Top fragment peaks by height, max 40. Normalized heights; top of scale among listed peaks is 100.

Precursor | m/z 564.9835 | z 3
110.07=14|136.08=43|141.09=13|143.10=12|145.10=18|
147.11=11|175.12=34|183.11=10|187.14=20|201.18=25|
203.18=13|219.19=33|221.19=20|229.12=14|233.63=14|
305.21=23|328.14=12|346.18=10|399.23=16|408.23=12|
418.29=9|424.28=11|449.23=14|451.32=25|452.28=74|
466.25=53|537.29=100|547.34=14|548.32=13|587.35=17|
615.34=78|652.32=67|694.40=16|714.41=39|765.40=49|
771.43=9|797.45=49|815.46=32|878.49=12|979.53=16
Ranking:
1) [iTRAQ8plex]-FYVTIIDAPGHR [99%]
PTMs: an iTRAQ 8-plex tag on the N-terminus; Calculated monoisotopic mass: 1691.9302 Da; Precursor mass error: -0.9 ppm; Bonds covered: 9 of 11; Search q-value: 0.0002; Order not fixed by the main ion series: P9-H11
Annotated peaks:
175.12 → y1+
466.25 → y4+
233.63 → y4++
537.29 → y5+
652.32 → y6+
765.40 → y7+
878.49 → y8+
979.53 → y9+
452.28 → b1+
615.34 → b2+
714.41 → b3+
815.46 → b4+
449.23 → y4-NH3+
797.45 → b4-H2O+
424.28 → a1+
587.35 → a2+
229.12 → internal ID
110.07 → immonium H
136.08 → immonium Y

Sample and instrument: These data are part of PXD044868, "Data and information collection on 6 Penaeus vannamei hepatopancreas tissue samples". This sample is of Penaeus vannamei origin. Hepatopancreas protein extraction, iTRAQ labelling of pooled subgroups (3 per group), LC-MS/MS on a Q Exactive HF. Sample details: material: hepatopancreas; treatment: white spot syndrome virus infection; time: 12 h post infection. Enzymatic digestion was performed using trypsin. Acquired on Q Exactive HF.